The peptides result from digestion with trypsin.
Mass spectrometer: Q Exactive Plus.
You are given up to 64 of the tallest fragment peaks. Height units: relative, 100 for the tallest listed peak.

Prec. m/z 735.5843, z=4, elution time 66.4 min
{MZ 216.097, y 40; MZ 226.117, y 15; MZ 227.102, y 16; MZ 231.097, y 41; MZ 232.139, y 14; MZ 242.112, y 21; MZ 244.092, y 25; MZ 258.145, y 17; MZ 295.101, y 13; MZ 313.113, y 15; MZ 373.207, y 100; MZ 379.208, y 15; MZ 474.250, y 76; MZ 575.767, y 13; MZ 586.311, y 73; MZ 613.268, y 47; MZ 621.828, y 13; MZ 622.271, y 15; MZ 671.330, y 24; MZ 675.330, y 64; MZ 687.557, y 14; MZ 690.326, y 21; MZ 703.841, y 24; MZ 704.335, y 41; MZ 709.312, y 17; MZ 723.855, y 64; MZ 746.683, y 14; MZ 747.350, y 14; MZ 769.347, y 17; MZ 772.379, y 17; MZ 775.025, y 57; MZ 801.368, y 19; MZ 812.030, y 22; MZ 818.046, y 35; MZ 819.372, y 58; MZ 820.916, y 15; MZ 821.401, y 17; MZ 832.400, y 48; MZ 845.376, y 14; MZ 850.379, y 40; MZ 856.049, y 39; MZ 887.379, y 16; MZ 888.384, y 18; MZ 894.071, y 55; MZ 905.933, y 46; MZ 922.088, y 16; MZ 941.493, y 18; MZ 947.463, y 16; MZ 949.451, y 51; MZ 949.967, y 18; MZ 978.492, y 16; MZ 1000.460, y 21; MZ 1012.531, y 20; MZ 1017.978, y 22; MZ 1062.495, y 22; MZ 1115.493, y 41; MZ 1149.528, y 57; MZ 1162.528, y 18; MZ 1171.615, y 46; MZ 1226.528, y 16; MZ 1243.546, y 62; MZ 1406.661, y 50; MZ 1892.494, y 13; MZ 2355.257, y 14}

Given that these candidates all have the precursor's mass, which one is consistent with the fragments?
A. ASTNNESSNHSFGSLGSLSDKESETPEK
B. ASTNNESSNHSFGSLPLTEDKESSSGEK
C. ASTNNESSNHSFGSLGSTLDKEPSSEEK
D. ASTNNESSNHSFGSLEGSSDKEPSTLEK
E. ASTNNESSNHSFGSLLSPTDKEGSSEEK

A = ASTNNESSNHSFGSLGSLSDKESETPEK. Per candidate, the matched b and y ions number 18 for A, 10 for B, 11 for C, 10 for D and 10 for E.

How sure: almost certain, 99%
Peak identities:
internal-TN 216.097
internal-PE 227.102
internal-ET 231.097
b3-H2O+ 242.112
internal-NE 244.092
y2-H2O+ 258.145
y3+ 373.207
y4+ 474.250
y12++ 675.330
y6+ 690.326
y13++ 703.841
y22+++ 775.025
y7-H2O+ 801.368
y23+++ 818.046
y7+ 819.372
y16++ 832.400
y24+++ 856.049
b18-NH3++ 887.379
y25+++ 894.071
y17++ 905.933
y8+ 947.463
y18++ 949.451
y19++ 1017.978
y9+ 1062.495
y10+ 1149.528
y13+ 1406.661